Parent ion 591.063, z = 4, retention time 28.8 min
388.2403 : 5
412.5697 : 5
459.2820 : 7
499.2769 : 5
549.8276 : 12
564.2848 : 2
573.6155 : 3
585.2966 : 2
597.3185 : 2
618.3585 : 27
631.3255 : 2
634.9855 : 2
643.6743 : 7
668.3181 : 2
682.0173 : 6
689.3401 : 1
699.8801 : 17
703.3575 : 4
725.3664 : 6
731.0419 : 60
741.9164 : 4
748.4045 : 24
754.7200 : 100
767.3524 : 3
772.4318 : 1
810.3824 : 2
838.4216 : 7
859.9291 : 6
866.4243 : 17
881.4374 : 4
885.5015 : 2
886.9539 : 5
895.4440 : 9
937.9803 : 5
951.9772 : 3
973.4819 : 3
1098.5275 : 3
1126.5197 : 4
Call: VAFDRGGYPYHGRIEALAAAAR
Posterior probability: 0.99
Formula: C106H161N33O29; Share of listed intensity explained: 87%; Backbone bonds with an ion: 15 of 21; Neutral mass: 2360.223 Da
Ions assigned:
388.2403 : 5 ?
412.5697 : 5 y12³⁺
459.2820 : 7 ?
499.2769 : 5 y14³⁺
549.8276 : 12 y11²⁺
564.2848 : 2 ?
573.6155 : 3 b15³⁺
585.2966 : 2 ?
597.3185 : 2 ?
618.3585 : 27 y12²⁺
631.3255 : 2 ?
634.9855 : 2 b17³⁺
643.6743 : 7 y18³⁺
668.3181 : 2 ?
682.0173 : 6 y19³⁺
689.3401 : 1 ?
699.8801 : 17 y13²⁺
703.3575 : 4 b7
725.3664 : 6 ?
731.0419 : 60 y20³⁺
741.9164 : 4 ?
748.4045 : 24 y14²⁺
754.7200 : 100 y21³⁺
767.3524 : 3 ?
772.4318 : 1 y8
810.3824 : 2 ?
838.4216 : 7 a8
859.9291 : 6 b15²⁺
866.4243 : 17 b8
881.4374 : 4 ?
885.5015 : 2 y9
886.9539 : 5 y17²⁺
895.4440 : 9 b16²⁺
937.9803 : 5 ?
951.9772 : 3 b17²⁺
973.4819 : 3 ?
1098.5275 : 3 a10
1126.5197 : 4 b10

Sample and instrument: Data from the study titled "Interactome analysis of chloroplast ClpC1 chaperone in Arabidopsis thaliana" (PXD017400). organism=Arabidopsis thaliana. Experimental condition: material: rosette leaf, StrepTactin affinity eluate. Digestion: trypsin. Spectrometer: Q Exactive.